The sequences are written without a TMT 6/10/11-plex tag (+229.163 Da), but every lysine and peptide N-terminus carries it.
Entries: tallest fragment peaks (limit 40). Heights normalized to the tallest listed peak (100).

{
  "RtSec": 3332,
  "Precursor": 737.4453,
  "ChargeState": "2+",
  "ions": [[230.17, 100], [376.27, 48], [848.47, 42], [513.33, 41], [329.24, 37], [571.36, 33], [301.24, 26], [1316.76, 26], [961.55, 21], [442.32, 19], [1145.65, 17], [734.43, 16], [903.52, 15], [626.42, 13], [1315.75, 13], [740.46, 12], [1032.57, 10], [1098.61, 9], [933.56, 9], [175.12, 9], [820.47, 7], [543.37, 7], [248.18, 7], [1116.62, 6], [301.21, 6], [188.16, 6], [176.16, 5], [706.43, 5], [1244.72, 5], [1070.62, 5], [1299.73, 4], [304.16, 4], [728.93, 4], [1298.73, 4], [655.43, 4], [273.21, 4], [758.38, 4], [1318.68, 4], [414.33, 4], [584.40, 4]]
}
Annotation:
376.27 y1
513.33 y2
626.42 y3
740.46 y4
903.52 y5
1032.57 y6
1145.65 y7
329.24 b1
442.32 b2
571.36 b3
734.43 b4
848.47 b5
961.55 b6
1098.61 b7
301.24 a1
414.33 a2
543.37 a3
706.43 a4
820.47 a5
933.56 a6
1070.62 a7
728.93 precursor-NH3²⁺
230.17 cleaved tag
Likeliest peptide: VLEYNLHK
ID confidence: almost certain
Molecular formula: C63[13C]8H114N14[15N]2O17 | Precursor mass error: +0.2 ppm | Backbone bonds with an ion: 7 of 7 | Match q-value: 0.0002 | Taxon: Drosophila melanogaster

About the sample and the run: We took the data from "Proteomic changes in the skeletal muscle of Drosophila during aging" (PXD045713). The sample comes from Drosophila melanogaster. The sample: run type: fraction series; strain: w1118; material: thorax (skeletal muscle), male; mixed conditions: age 1 week and 8 weeks; fraction: 1. Proteins were cut into peptides with trypsin. Setup: Orbitrap Fusion, HCD.